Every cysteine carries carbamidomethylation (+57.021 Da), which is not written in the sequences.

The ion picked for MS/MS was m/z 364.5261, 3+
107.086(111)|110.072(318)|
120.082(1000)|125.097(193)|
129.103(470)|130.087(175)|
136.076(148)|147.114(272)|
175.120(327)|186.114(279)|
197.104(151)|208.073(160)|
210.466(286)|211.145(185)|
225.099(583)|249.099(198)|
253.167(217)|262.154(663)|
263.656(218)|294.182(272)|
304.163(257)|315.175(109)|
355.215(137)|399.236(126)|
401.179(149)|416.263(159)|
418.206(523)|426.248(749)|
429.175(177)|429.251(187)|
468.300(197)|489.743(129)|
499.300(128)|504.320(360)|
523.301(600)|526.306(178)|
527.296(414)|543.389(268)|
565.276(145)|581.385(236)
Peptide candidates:
  IREQFNER - 99%
Error: +4.1 ppm
Backbone bonds with an ion: 6 of 7
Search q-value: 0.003
Matched peaks: 120.082 = imm F, 175.120 = y1, 253.167 = b2-NH3, 304.163 = y2, 399.236 = b3, 401.179 = y3-NH3, 418.206 = y3, 489.743 = y7(2+), 499.300 = a4, 527.296 = b4, 565.276 = y4

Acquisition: Sample from Drosophila melanogaster. The peptides result from digestion with trypsin. Peptide fragmentation: HCD.